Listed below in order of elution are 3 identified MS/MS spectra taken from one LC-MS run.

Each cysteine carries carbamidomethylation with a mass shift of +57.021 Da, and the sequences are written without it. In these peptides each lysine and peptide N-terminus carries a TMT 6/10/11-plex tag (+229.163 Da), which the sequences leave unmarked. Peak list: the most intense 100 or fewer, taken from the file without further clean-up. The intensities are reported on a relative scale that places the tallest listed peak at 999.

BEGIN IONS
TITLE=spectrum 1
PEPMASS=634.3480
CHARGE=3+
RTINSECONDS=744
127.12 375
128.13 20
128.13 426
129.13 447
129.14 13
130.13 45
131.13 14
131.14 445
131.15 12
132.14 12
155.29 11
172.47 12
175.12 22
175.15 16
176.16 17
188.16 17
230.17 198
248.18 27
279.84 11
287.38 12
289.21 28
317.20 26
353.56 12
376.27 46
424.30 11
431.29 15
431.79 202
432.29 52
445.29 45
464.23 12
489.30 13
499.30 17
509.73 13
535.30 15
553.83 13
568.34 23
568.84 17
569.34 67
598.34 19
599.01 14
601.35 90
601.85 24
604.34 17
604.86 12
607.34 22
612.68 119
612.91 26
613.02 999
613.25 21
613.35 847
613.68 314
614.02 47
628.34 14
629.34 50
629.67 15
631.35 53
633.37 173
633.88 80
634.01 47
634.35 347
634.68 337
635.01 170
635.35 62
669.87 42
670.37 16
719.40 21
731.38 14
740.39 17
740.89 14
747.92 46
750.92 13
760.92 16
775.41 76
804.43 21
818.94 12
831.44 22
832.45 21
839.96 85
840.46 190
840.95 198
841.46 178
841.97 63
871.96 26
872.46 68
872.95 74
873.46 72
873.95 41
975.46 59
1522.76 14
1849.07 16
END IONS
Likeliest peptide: SM[Oxidation]VMTEDEKK
Confidence in the match: fairly high, 90%
Calculated monoisotopic mass: 1900.0254 Da | Error: -1.7 ppm | Bond coverage: 8 of 9 | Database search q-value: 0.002 | From protein: ATP-dependent zinc metalloprotease FtsH (ftsH, A0A3T1CFV6) | Residues: 419-428 | Order not fixed by the main ion series: E8-K9
Annotated peaks:
* 127.12 = tag reporter
* 128.13 = tag reporter
* 128.13 = tag reporter
* 129.13 = tag reporter
* 129.14 = tag reporter
* 130.13 = tag reporter
* 131.13 = tag reporter
* 131.14 = tag reporter
* 131.15 = tag reporter
* 132.14 = tag reporter iso1
* 230.17 = intact tag
* 289.21 = a1
* 317.20 = b1
* 376.27 = y1
* 431.79 = y3^2
* 432.29 = y3^2 iso1
* 464.23 = b2
* 489.30 = y4^2
* 535.30 = a3
* 553.83 = y5^2
* 604.34 = y6^2
* 613.02 = p-CH4SO^3
* 613.35 = p-CH4SO^3 iso1
* 613.68 = p-CH4SO^3 iso2
* 614.02 = p-CH4SO^3 iso3
* 628.34 = p-H2O^3
* 634.35 = p^3
* 634.68 = p^3 iso1
* 635.01 = p^3 iso2
* 635.35 = p^3 iso3
* 669.87 = y7^2
* 719.40 = y8^2
* 975.46 = b7-CH4SO

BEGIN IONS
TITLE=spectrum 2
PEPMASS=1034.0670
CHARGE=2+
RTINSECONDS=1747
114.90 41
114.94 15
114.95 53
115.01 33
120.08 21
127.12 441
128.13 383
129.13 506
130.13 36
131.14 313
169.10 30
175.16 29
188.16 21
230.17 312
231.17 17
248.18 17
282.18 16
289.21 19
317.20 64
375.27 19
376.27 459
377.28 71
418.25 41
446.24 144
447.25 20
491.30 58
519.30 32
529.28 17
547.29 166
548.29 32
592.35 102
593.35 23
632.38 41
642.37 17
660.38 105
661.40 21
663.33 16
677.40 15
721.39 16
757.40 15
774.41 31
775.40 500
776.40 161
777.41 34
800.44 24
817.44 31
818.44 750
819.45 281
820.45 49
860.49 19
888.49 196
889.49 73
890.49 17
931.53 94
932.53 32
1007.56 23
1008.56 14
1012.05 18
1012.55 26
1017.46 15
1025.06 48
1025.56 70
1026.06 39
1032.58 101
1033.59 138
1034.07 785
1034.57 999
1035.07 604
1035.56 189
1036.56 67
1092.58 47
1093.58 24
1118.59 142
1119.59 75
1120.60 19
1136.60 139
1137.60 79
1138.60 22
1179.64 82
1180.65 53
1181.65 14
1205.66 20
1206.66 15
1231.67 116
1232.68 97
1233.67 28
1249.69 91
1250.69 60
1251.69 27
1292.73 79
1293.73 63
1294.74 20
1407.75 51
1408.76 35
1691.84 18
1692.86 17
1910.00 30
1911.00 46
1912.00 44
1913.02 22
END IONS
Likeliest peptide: SETIDLFTIPETDK
Confidence in the match: high, 99%
Calculated monoisotopic mass: 2066.1189 Da | Error: +0.3 ppm | Bond coverage: 12 of 13 | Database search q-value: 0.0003 | From protein: D-alanine--D-alanine ligase (ddl_2, A0A3T1CJ13) | Residues: 2-15 | Order not fixed by the main ion series: F7-T8
Annotated peaks:
* 120.08 = imm. F
* 127.12 = tag reporter
* 128.13 = tag reporter
* 129.13 = tag reporter
* 130.13 = tag reporter
* 131.14 = tag reporter
* 230.17 = intact tag
* 231.17 = intact tag iso1
* 289.21 = a1
* 317.20 = b1
* 376.27 = y1
* 377.28 = y1 iso1
* 418.25 = a2
* 446.24 = b2
* 447.25 = b2 iso1
* 491.30 = y2
* 519.30 = a3
* 529.28 = b3-H2O
* 547.29 = b3
* 548.29 = b3 iso1
* 592.35 = y3
* 593.35 = y3 iso1
* 632.38 = a4
* 642.37 = b4-H2O
* 660.38 = b4
* 721.39 = y4
* 757.40 = b5-H2O
* 775.40 = b5
* 776.40 = b5 iso1
* 777.41 = b5 iso2
* 800.44 = y5-H2O
* 818.44 = y5
* 819.45 = y5 iso1
* 820.45 = y5 iso2
* 860.49 = a6
* 888.49 = b6
* 889.49 = b6 iso1
* 890.49 = b6 iso2
* 931.53 = y6
* 932.53 = y6 iso1
* 1025.06 = p-H2O^2
* 1025.56 = p-NH3^2
* 1026.06 = p-NH3^2 iso1
* 1034.07 = p^2
* 1034.57 = p^2 iso1
* 1035.07 = p^2 iso2
* 1118.59 = b8-H2O
* 1119.59 = b8-H2O iso1
* 1120.60 = b8-H2O iso2
* 1136.60 = b8
* 1137.60 = b8 iso1
* 1138.60 = b8 iso2
* 1179.64 = y8
* 1180.65 = y8 iso1
* 1181.65 = y8 iso2
* 1231.67 = b9-H2O
* 1232.68 = b9-H2O iso1
* 1233.67 = b9-H2O iso2
* 1249.69 = b9
* 1250.69 = b9 iso1
* 1251.69 = b9 iso2
* 1292.73 = y9
* 1293.73 = y9 iso1
* 1294.74 = y9 iso2
* 1407.75 = y10
* 1408.76 = y10 iso1
* 1691.84 = b13

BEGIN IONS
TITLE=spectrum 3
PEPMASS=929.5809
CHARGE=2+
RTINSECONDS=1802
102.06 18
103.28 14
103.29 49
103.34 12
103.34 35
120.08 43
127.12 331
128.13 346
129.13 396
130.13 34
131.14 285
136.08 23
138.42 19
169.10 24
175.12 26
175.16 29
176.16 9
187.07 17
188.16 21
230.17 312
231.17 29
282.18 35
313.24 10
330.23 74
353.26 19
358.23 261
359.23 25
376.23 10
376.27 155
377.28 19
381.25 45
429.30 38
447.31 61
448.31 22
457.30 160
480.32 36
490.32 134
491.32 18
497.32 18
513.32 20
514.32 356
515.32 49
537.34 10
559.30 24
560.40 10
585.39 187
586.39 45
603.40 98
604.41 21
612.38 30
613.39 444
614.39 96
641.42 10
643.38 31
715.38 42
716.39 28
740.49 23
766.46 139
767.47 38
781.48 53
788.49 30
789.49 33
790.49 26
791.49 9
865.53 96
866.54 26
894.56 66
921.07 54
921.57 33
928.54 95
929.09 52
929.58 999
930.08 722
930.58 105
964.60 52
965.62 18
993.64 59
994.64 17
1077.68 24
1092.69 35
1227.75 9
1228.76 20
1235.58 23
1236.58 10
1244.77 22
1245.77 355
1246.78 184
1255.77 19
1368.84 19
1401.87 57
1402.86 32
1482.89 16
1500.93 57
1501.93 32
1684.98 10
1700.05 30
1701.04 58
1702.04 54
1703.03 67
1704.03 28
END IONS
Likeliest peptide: QVGVPALVVYLNK
Confidence in the match: high, 99%
Calculated monoisotopic mass: 1857.1494 Da | Error: -1.1 ppm | Bond coverage: 11 of 12 | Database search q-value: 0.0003 | Order not fixed by the main ion series: P5-A6
Annotated peaks:
* 127.12 = tag reporter
* 128.13 = tag reporter
* 129.13 = tag reporter
* 130.13 = tag reporter
* 131.14 = tag reporter
* 136.08 = imm. Y
* 169.10 = internal PA
* 230.17 = intact tag
* 231.17 = intact tag iso1
* 282.18 = internal PAL
* 330.23 = a1
* 358.23 = b1
* 359.23 = b1 iso1
* 376.27 = y1
* 377.28 = y1 iso1
* 381.25 = internal VPAL
* 429.30 = a2
* 457.30 = b2
* 480.32 = internal PALVV
* 490.32 = y2
* 491.32 = y2 iso1
* 514.32 = b3
* 515.32 = b3 iso1
* 585.39 = y3-H2O
* 586.39 = y3-H2O iso1
* 603.40 = y3
* 604.41 = y3 iso1
* 613.39 = b4
* 614.39 = b4 iso1
* 643.38 = internal PALVVY
* 766.46 = y4
* 767.47 = y4 iso1
* 781.48 = b6
* 865.53 = y5
* 866.54 = y5 iso1
* 894.56 = b7
* 921.07 = p-NH3^2
* 921.57 = p-NH3^2 iso1
* 929.58 = p^2
* 930.08 = p^2 iso1
* 930.58 = p^2 iso2
* 964.60 = y6
* 993.64 = b8
* 994.64 = b8 iso1
* 1077.68 = y7
* 1092.69 = b9
* 1228.76 = y9-NH3
* 1245.77 = y9
* 1246.78 = y9 iso1
* 1255.77 = b10
* 1368.84 = b11
* 1401.87 = y11
* 1402.86 = y11 iso1
* 1482.89 = b12
* 1500.93 = y12
* 1501.93 = y12 iso1

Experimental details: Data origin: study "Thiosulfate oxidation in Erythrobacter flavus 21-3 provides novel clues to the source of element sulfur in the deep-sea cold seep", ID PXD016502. The sample comes from Qipengyuania flava. The sample: strain: 21-3; genome: CP032228; material: cells; genotype: wild type; medium: 2216E marine broth in artificial seawater. The digestion used trypsin. Acquired on Q Exactive Plus with HCD.